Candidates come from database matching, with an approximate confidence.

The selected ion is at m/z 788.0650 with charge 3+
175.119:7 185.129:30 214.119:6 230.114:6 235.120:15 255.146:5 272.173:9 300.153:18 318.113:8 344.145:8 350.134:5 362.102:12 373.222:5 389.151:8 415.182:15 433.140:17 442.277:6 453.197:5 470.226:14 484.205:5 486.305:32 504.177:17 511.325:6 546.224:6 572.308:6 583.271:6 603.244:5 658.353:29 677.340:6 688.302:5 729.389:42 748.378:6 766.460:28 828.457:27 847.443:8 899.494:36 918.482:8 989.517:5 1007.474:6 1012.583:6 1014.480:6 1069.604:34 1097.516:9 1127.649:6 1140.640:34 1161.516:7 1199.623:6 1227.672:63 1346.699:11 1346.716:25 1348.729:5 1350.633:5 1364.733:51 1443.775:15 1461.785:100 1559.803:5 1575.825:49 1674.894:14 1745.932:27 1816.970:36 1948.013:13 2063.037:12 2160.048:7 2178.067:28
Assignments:
175.119	y1 +R
272.173	y2 +P
373.222	y3 +T
486.305	y4 +I
658.353	y6 +GD
729.389	y7 +A
828.457	y8 +V
899.494	y9 +A
1012.583	y10 +L
1069.604	y11 +G
1140.640	y12 +A
1227.672	y13 +S
1364.733	y14 +H
1461.785	y15 +P
1575.825	y16 +N
1674.894	y17 +V
1745.932	y18 +A
1816.970	y19 +A
1948.013	y20 +M
2063.037	y21 +D
2178.067	y22 +D
185.129	b2 +AL
300.153	b3 +D
415.182	b4 +D
546.224	b5 +M
688.302	b7 +AA
255.146	y2-NH3
1346.716	y14-H2O
1443.775	y15-H2O
2160.048	y22-H2O
214.119	internal VN
235.120	internal PH
318.113	internal DMA
344.145	internal LDD
362.102	internal DDM
389.151	internal DMAA
433.140	internal DDMA
Shortlist:
- ALDDMAAVNPHSAGLAVAGDITPR	firm, 99%
PTMs: none | Calculated monoisotopic mass: 2361.1747 Da | Mass error: -0.6 ppm | Share of listed intensity explained: 80% | Protein: Calcineurin-like phosphoesterase (SRIMR7_00745, A0ABY3YSV6) | Location: 59-82 | Taxon: Streptomyces rimosus | Observed mass: 2361.173 Da

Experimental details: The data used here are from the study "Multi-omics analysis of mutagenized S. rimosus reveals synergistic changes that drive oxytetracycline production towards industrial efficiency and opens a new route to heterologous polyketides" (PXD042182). Taxonomy: Streptomyces rimosus subsp. rimosus. Experimental condition: material: cells. Digestion was done with trypsin. The peptides were measured on Q Exactive HF. Peaks come from MaxQuant's processed lists, in which most multiply charged fragments are given as 1+.